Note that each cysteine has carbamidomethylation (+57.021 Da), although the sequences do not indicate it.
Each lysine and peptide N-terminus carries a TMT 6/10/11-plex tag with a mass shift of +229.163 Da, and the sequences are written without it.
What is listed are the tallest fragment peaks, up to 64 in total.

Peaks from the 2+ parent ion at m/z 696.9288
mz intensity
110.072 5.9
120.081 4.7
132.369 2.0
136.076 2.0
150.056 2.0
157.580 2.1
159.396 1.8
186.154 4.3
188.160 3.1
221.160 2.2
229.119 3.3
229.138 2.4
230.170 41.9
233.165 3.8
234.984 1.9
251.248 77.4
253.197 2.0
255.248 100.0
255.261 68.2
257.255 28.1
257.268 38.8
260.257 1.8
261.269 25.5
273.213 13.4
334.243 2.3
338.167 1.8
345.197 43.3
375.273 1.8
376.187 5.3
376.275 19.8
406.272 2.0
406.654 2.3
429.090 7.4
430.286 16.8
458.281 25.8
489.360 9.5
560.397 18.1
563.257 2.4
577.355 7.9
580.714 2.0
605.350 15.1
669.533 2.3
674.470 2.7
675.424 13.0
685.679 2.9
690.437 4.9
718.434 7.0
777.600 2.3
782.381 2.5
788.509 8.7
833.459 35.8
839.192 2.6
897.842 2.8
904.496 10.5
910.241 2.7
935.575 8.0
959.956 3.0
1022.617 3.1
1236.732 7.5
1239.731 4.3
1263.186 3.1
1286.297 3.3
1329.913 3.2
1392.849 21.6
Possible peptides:
- DIFLDALK (confident)
Mods: only the fixed ones
Formula: C60[13C]8H111N11[15N]2O17
Error: +0.0 ppm
Explained intensity: 41%
Cleavages seen: 7 of 7
Marked peaks:
mz,ion
120.081,immonium F
230.170,cleaved tag
345.197,b(1)+
376.187,int FLD
376.275,y(1)+
430.286,a(2)+
458.281,b(2)+
489.360,y(2)+
560.397,y(3)+
577.355,a(3)+
605.350,b(3)+
675.424,y(4)+
690.437,a(4)+
718.434,b(4)+
788.509,y(5)+
833.459,b(5)+
904.496,b(6)+
935.575,y(6)+
1392.849,prec+

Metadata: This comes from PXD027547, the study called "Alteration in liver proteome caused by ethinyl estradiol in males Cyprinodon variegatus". This sample is of Cyprinodon variegatus origin. Sample conditions: run type: fraction series; material: liver; sex: male; TMT mix: 5 ethinyl estradiol 100 ng/L pools and 5 solvent control (DMSO) pools; time: 7 days exposure. Digested with trypsin. What were the spectra measured on? LTQ Orbitrap Elite.